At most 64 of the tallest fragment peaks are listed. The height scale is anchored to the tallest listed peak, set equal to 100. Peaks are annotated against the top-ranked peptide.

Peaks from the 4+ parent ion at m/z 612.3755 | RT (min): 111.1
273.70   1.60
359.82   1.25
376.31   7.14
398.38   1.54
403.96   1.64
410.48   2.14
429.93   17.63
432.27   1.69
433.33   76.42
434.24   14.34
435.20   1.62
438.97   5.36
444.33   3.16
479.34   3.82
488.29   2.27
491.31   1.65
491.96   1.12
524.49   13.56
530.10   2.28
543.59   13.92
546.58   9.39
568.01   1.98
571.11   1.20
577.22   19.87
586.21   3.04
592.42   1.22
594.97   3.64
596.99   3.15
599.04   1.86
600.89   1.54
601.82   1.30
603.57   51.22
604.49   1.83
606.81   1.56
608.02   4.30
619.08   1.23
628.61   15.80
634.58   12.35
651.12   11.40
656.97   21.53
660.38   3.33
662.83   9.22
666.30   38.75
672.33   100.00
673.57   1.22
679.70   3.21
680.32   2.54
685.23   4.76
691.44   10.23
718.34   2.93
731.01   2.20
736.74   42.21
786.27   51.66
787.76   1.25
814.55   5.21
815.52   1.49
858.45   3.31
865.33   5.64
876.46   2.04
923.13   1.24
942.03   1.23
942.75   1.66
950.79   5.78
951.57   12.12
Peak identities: 376.31 is y1; 410.48 is y6^2; 433.33 is y2; 434.24 is y2+i; 438.97 is y7^2; 546.58 is y3; 594.97 is b9^2; 603.57 is y4; 604.49 is y4+i; 608.02 is precursor-H2O^4; 679.70 is y12^2; 680.32 is b11^2; 718.34 is y5; 736.74 is b12^2; 786.27 is b13^2; 814.55 is b14^2; 865.33 is b15^2; 876.46 is y7
Likeliest peptide: (tmt)-LPIPRPGEVLGLVGTN(deam)GIGK(tmt), 95%
Elemental formula: C106[13C]8H194N26[15N]2O30
Precursor error: +0.2 ppm
Explained intensity: 44%
Protein: ATP-binding cassette sub-family E member 1 (Abce1, P61222)
Observed mass: 2445.473 Da
Residues whose order the peaks leave open: L1-E8, L10-G11

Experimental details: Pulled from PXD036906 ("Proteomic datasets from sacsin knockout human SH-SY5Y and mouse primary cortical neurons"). Material from Mus musculus was analysed. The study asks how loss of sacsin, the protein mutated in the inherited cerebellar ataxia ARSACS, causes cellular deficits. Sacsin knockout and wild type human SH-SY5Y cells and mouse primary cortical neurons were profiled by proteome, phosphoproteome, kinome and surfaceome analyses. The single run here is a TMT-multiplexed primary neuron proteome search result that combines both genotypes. Enzyme used for proteolysis: trypsin. Fragmented using CID. Fragment tolerance: 0.5 m/z.